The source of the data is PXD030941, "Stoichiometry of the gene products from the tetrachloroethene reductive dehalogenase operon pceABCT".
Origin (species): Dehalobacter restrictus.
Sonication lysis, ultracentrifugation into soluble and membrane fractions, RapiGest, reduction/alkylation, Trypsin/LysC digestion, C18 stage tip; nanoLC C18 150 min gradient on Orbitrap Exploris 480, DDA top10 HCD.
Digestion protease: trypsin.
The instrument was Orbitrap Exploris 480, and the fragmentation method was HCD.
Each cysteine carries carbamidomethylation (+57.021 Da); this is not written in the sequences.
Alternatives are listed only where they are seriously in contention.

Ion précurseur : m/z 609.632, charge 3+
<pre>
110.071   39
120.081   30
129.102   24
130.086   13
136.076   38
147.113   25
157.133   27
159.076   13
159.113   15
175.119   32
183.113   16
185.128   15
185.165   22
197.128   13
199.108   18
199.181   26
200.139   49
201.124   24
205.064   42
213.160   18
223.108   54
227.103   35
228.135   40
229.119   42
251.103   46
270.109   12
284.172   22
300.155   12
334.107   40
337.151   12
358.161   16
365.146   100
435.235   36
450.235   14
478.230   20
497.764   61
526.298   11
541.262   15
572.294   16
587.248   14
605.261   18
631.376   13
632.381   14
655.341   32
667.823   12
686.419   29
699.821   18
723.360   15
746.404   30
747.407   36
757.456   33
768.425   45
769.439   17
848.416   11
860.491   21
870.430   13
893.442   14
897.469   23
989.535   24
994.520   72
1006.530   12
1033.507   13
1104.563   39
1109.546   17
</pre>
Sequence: M[+15.9949]GELSALDPEIEELHK (confidence 99%)
PTMs: oxidation on M1; Formula: C78H127N19O29S; Calculated monoisotopic mass: 1825.8768 Da; Backbone bonds with an ion: 11 of 15; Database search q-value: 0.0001; Order not fixed by the main ion series: M1-G2, L4-A6, E13-L14
Peak labels: imm(H) = 110.071 | y1-H2O = 129.102 | y1-NH3 = 130.086 | y1 = 147.113 | b2 = 205.064 | b3-CH4SO = 270.109 | y2 = 284.172 | internal GEL = 300.155 | b3 = 334.107 | y8++ = 497.764 | y4 = 526.298 | b6-CH4SO = 541.262 | b6-H2O = 587.248 | b6 = 605.261 | y5 = 655.341 | y6 = 768.425 | y7 = 897.469 | y8 = 994.520 | y9 = 1109.546